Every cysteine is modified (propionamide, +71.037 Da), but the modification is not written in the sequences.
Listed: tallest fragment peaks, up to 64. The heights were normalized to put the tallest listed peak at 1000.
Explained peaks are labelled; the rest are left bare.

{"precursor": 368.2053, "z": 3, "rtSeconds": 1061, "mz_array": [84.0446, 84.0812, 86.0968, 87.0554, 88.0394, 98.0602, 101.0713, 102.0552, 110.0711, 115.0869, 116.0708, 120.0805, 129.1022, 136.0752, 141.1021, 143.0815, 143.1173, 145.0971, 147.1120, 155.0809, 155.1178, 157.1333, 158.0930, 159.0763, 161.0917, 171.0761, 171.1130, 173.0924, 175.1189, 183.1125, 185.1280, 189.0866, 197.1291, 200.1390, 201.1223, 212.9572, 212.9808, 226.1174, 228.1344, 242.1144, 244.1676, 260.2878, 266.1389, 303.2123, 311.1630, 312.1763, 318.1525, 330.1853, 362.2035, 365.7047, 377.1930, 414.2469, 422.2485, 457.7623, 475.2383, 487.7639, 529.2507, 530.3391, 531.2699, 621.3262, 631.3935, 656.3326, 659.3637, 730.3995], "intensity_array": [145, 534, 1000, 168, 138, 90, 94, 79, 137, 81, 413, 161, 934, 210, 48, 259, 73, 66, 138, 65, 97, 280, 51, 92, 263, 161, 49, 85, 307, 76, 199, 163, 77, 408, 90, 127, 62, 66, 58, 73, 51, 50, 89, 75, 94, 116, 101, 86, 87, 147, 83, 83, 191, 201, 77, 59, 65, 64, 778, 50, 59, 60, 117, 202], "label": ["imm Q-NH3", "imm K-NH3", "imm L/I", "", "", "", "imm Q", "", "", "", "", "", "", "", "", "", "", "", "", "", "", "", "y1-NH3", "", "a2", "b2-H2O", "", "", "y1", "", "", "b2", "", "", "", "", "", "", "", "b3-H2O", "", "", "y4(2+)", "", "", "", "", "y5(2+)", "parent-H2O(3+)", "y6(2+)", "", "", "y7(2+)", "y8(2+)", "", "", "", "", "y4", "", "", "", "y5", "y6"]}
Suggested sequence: STALAKPQMR (prob. 0.99)
Formula: C46H83N15O14S
Precursor error: -2.2 ppm
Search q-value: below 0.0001
Taxon: Bos taurus
Order not fixed by the main ion series: S1-T2, P7-M9

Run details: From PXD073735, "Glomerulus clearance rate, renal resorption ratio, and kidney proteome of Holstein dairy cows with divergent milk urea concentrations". Derived from Bos taurus. Proteins were proteolysed with trypsin. The experiment used Q Exactive HF as its mass spectrometer.